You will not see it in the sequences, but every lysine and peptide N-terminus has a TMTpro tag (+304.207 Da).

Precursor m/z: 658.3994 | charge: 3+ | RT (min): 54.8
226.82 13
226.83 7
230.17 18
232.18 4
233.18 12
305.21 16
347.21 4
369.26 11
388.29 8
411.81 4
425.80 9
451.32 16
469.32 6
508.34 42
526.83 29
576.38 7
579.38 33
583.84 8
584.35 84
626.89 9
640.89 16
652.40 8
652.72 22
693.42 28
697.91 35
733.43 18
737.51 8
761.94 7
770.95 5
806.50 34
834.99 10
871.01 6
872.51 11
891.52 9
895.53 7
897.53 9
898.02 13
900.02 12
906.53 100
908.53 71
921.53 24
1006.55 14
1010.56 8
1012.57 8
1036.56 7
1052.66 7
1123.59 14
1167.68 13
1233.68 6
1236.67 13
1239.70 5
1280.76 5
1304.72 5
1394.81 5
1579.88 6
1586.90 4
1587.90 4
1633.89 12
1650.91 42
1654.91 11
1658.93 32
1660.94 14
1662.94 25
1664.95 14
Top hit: KLSDDLNAGK
Certainty: confident, 99%
PTMs: only the fixed ones
Chemical formula: C68[13C]21H152N16[15N]6O26
Precursor mass error: -0.6 ppm
Matched intensity: 48%
Bonds covered: 9 of 9
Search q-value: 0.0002
Assignments: 305.21 tag ion | 369.26 b1++ | 425.80 b2++ | 451.32 y1 | 469.32 b3++ | 508.34 y2 | 526.83 b4++ | 579.38 y3 | 584.35 b5++ | 640.89 b6++ | 652.40 p-H2O+++ | 652.72 p-NH3+++ | 693.42 y4 | 697.91 b7++ | 733.43 b8++ | 737.51 b1 | 761.94 b9++ | 806.50 y5 | 921.53 y6 | 1036.56 y7 | 1052.66 b4 | 1123.59 y8 | 1167.68 b5 | 1236.67 y9 | 1280.76 b6 | 1394.81 b7

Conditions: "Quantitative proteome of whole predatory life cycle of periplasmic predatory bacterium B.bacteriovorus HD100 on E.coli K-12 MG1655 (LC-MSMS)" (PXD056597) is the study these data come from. The specimen is from Bdellovibrio bacteriovorus HD100. Sample conditions: strain: HD100 and K-12 MG1655; material: cell pellet; genotype: wild type; medium: Ca/HEPES buffer. The sample was digested using trypsin. The instrument in this experiment was Orbitrap Fusion Lumos.